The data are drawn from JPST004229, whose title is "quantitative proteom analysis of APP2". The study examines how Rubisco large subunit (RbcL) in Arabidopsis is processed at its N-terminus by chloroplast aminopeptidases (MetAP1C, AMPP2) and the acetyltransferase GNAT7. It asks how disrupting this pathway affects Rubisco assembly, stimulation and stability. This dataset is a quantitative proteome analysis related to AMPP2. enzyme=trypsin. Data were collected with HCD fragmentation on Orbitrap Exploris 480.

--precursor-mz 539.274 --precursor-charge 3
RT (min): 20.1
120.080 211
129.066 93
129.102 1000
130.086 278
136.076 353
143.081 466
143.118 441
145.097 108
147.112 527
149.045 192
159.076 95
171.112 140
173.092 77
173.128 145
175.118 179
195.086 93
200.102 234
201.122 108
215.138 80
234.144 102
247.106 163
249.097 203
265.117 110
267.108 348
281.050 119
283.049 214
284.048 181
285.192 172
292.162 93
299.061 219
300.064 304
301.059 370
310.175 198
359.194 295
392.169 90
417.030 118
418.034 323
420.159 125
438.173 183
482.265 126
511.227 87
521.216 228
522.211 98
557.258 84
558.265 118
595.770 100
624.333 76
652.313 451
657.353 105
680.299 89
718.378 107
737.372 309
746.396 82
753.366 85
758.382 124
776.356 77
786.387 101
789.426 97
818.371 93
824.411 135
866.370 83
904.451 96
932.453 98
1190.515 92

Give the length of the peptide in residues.
A total of 15 residues.

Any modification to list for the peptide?
No reportable modification.

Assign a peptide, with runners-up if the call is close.
AAGILDNHAEGEKYK
Confidence: 0.99

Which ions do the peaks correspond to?
y1 = 147.11, y2 = 310.18, y5 = 624.33, y6 = 753.37, y7 = 824.41, y10 2+ = 595.77, y11 2+ = 652.31, y13 2+ = 737.37, b2 = 143.08, b3 = 200.10, y1-H2O = 129.10, y1-NH3 = 130.09, y2-H2O = 292.16, int. DNHA = 438.17, Y immonium = 136.08

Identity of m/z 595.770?
The signal at m/z 595.770 corresponds to y10 2+, namely the last 10 residues (DNHAEGEKYK), charge 2+.

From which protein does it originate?
B12D protein (AXX17_At3g42170, A0A178V7L9), residues 85 to 99; number of other genes with the same peptide: 1.